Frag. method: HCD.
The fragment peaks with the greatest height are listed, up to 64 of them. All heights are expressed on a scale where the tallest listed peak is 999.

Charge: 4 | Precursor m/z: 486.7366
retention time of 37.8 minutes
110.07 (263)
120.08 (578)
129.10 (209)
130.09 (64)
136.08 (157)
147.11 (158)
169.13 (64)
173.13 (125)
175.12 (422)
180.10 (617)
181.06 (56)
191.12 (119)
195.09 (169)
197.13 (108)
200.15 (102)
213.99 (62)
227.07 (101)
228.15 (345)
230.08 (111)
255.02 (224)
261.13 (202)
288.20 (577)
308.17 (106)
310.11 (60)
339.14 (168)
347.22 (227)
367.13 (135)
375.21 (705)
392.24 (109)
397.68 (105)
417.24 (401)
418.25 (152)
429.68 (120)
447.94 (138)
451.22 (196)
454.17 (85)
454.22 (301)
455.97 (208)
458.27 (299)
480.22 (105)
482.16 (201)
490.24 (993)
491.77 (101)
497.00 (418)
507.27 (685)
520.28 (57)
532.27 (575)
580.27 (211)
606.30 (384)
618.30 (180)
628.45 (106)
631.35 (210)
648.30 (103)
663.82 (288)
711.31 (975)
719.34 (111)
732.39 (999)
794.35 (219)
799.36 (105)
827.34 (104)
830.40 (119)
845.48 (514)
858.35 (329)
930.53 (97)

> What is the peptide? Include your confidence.
RAFDQDGDGHITVDELR [0.99]

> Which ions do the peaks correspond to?
732.39	y(6)
490.24	b(4)
375.21	b(3)
120.08	immonium F
288.20	y(2)
532.27	y(4)
845.48	y(7)
175.12	y(1)
417.24	y(3)
606.30	y(11)^2
228.15	b(2)
663.82	y(12)^2
110.07	immonium H
347.22	a(3)
631.35	y(5)
618.30	b(5)
195.09	internal GH
367.13	internal GDGH
719.34	y(13)-NH3^2
230.08	internal GDG
308.17	internal GHI
648.30	b(12)-H2O^2
200.15	a(2)
491.77	y(8)^2
310.11	internal DGH
520.28	y(9)^2

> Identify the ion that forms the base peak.
m/z 732.39 is due to y(6), that is, the last 6 residues (TVDELR), charge 1+.